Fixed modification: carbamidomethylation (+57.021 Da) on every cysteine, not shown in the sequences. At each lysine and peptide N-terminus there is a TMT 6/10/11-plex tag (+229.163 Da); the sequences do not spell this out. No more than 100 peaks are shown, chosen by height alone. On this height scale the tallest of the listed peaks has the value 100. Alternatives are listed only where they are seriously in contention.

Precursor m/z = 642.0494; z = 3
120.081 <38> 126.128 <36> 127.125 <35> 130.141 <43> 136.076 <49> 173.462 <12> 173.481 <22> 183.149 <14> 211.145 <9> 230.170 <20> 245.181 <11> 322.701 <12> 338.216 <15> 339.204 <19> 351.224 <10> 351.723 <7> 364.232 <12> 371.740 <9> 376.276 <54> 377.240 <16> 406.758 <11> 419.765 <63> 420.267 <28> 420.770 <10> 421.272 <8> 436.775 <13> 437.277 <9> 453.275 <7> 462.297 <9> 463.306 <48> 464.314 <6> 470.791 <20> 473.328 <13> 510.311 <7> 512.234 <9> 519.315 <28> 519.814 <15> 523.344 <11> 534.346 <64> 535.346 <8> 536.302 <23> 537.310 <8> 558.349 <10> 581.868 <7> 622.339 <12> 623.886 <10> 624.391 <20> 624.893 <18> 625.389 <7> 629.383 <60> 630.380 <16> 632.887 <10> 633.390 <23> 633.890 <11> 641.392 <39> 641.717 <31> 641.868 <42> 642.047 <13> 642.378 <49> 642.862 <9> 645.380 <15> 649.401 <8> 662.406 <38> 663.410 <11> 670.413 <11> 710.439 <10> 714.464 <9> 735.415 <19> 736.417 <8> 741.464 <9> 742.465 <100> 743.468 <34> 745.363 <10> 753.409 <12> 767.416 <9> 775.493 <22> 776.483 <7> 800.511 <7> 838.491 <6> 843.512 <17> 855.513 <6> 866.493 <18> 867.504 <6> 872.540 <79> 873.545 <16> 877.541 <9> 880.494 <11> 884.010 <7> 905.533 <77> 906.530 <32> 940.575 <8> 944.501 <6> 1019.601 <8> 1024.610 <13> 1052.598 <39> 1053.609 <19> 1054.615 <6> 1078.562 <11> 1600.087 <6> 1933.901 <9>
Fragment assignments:
y1: 376.276
y2: 463.306
y3: 534.346
y4: 662.406
y5: 775.493
y6: 872.540
y6^2: 436.775
y7: 1019.601
y7^2: 510.311
b4: 558.349
b5: 629.383
b6: 742.465
b7: 905.533
b8: 1052.598
y4-NH3: 645.380
y4-H2O^2: 322.701
y6-NH3: 855.513
a7: 877.541
a8: 1024.610
parent^3: 642.047
internal PL-CO: 183.149
internal PL: 211.145
internal PLQ: 339.204
imm(F): 120.081
imm(Y): 136.076
tag ion: 230.170
tag reporter: 126.128
tag reporter: 127.125
tag reporter: 130.141
y6^2 M+1: 437.277
y2 M+1: 464.314
y3 M+1: 535.346
y4 M+1: 663.410
b6 M+1: 743.468
y6 M+1: 873.545
b7 M+1: 906.530
b8 M+1: 1053.609
b8 M+2: 1054.615
Plausible peptides:
  GTGLAIYFPLQASK, very strong
Elemental formula: C85[13C]8H148N18[15N]2O23
Theoretical neutral mass: 1923.1235 Da
Precursor error: +1.5 ppm
Intensity explained: 55%
Bond coverage: 10 of 13
Protein: CUB domain-containing protein (CHLRE_02g094600v5, A0A2K3E1H0)
Location: 524-537
Measured neutral mass: 1923.126 Da

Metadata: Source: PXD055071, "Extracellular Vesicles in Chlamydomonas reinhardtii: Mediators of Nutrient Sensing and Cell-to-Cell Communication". Taxon: Chlamydomonas reinhardtii. Experimental condition: material: extracellular vesicles from culture medium. The protein sample was treated with trypsin for digestion. Recorded with HCD fragmentation (instrument: Orbitrap Fusion).